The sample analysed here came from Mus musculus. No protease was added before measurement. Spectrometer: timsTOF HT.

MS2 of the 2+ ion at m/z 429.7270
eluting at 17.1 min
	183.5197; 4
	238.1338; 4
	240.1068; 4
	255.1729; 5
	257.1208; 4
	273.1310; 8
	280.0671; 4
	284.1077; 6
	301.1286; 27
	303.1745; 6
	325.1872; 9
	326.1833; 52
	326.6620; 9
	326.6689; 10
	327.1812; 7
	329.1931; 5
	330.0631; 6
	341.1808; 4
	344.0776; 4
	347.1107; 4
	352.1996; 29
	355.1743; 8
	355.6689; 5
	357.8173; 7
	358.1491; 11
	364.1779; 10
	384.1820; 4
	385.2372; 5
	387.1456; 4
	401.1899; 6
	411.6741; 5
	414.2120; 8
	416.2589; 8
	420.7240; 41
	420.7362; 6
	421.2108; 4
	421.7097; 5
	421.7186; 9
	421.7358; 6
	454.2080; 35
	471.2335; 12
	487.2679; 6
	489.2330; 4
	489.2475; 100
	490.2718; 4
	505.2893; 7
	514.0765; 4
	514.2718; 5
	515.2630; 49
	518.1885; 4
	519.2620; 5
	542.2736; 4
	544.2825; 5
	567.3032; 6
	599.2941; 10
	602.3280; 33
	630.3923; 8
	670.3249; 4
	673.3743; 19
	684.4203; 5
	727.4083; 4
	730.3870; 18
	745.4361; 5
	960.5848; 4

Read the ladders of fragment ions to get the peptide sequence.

With m/z 429.7270 and charge 2+, the precursor has a neutral mass of 857.439 Da.

y ions in order from the C-terminus, measured from water plus a proton (19.018):
y? 326.1833: +307.1655 = a gap (residues unknown)
y? 489.2475: +163.0642 = Y
y? 602.3280: +113.0805 = L/I
y? 673.3743: +71.0463 = A
y? 730.3870: +57.0127 = G
From the last y ion to the intact peptide (MH+): 128.06 = Q

The b series goes from the N-terminus, and its starting value is a proton (1.007):
b? 257.1208: +256.1135 = maybe Q + Q
b? 670.3249: +413.2041 = a gap (residues unknown)
The gap from the last b ion to the whole peptide (MH+, less water) is 170.11, which corresponds to a mass that would fit A + V, or G + L/I

Across the two ladders, b 670.3249 to the complement of y 326.1833: 137.05 = H

Putting the steps together: QGALYH<170.11>. This is not a full sequence. Leu and Ile weigh the same, so both are written L.

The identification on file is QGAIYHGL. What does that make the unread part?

- GL: calculated 170.106, observed 170.11
The peptide's calculated mass is 857.440 Da.

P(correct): 99%
Ions assigned: 257.1208: b_3; 301.1286: internal-YH; 326.1833: y_3; 326.6620: b_6-18^2; 352.1996: b_4-18; 355.1743: b_7-18^2; 355.6689: b_7-17^2; 358.1491: internal-YHG; 364.1779: b_7^2; 414.2120: internal-IYH; 420.7240: parent-18^2; 421.2108: parent-17^2; 471.2335: y_4-18; 489.2475: y_4; 515.2630: b_5-18; 602.3280: y_5; 670.3249: b_6; 673.3743: y_6; 730.3870: y_7